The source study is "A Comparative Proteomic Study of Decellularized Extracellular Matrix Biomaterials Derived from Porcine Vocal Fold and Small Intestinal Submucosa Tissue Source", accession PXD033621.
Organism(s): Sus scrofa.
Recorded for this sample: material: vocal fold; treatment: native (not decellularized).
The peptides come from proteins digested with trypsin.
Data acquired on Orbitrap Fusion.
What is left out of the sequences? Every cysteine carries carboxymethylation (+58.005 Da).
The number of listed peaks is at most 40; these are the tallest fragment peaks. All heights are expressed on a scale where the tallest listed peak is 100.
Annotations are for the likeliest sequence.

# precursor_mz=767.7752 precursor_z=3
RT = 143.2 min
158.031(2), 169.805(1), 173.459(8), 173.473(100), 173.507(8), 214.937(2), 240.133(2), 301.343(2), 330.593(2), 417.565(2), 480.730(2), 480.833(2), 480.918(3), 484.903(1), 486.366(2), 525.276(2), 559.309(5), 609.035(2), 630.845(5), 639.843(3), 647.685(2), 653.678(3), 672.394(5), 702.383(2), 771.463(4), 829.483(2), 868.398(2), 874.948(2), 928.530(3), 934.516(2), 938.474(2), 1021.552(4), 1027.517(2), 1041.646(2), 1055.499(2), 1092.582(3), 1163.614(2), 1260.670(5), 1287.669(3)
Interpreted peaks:
ion	m/z
y5	559.309
y6	672.394
y7	771.463
y8	934.516
y9	1021.552
y10	1092.582
y11	1163.614
y12	1260.670
y12++	630.845
b7	702.383
b10	1041.646
Interpretation: VGVPVSYLLIPAASYVLPEVSK (confidence 0.90)
Formula: C110H177N23O30 | Calculated mass: 2300.3032 Da | Intensity explained: 19% | Cleavages seen: 9 of 21 | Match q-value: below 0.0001 | Measured neutral mass: 2300.304 Da